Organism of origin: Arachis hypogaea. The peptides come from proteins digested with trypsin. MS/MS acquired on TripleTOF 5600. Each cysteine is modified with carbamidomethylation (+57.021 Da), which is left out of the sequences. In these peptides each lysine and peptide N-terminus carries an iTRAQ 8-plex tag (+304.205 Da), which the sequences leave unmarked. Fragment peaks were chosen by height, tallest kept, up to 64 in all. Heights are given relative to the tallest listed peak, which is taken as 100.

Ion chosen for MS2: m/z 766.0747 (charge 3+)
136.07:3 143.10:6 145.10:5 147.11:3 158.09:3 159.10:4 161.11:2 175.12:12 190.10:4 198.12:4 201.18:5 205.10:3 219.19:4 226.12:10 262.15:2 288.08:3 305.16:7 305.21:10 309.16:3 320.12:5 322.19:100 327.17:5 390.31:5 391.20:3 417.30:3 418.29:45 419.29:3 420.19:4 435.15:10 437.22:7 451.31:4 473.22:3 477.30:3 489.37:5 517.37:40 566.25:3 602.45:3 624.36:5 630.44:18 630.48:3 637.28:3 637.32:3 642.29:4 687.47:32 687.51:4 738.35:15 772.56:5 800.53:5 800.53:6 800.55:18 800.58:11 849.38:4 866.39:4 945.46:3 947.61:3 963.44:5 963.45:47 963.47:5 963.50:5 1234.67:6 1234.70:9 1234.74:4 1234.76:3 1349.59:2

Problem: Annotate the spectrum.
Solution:
  175.12 y(1)
  322.19 y(2)
  437.22 y(3)
  566.25 y(4)
  637.28 y(5)
  738.35 y(6)
  866.39 y(7)
  963.45 y(8)
  1349.59 y(12)
  418.29 b(1)
  517.37 b(2)
  630.44 b(3)
  687.47 b(4)
  800.55 b(5)
  947.61 b(6)
  1234.70 b(9)
  158.09 y(1)-NH3
  305.16 y(2)-NH3
  420.19 y(3)-NH3
  849.38 y(7)-NH3
  945.46 y(8)-H2O
  473.22 y(8)-H2O^2
  390.31 a(1)
  489.37 a(2)
  602.45 a(3)
  772.56 a(5)
  198.12 PQ-CO internal
  205.10 FG internal
  226.12 PQ internal
  288.08 GDD internal
  320.12 FGD internal

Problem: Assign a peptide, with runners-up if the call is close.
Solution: IVIGLFGDDVPQTAEN(+0.98)FR, probability 99%

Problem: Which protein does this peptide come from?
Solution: peptidylprolyl isomerase (Ahy_A09g041695, A0A445BDL3), residues 576 to 593 (shared; other genes: 1).

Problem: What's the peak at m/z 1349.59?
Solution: m/z 1349.59 is identified as y(12), representing the last 12 residues (GDDVPQTAENFR), charge 1+.

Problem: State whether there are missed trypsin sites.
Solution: Missed sites: 0.